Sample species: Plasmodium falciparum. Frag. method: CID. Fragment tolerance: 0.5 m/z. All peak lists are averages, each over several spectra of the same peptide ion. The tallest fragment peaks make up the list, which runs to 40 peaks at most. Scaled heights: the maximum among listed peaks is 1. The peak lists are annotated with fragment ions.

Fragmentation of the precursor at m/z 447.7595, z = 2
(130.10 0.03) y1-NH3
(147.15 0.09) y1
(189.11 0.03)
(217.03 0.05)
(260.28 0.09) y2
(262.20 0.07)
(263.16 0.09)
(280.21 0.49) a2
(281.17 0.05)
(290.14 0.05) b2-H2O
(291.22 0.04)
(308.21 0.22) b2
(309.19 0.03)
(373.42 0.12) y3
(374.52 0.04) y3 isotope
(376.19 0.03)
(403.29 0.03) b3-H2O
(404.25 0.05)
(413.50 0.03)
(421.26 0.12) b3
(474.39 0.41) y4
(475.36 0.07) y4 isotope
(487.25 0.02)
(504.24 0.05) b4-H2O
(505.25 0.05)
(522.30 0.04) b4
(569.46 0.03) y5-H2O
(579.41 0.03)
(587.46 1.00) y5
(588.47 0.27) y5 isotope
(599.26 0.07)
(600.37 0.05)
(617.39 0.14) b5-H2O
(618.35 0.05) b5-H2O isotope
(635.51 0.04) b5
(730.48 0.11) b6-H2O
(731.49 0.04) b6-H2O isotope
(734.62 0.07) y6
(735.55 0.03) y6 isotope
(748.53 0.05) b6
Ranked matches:
  C[Carbamidomethyl]FLTLLK - very strong
Monoisotopic mass: 893.5045 Da; Organism: Plasmodium falciparum; Residues whose order the peaks leave open: none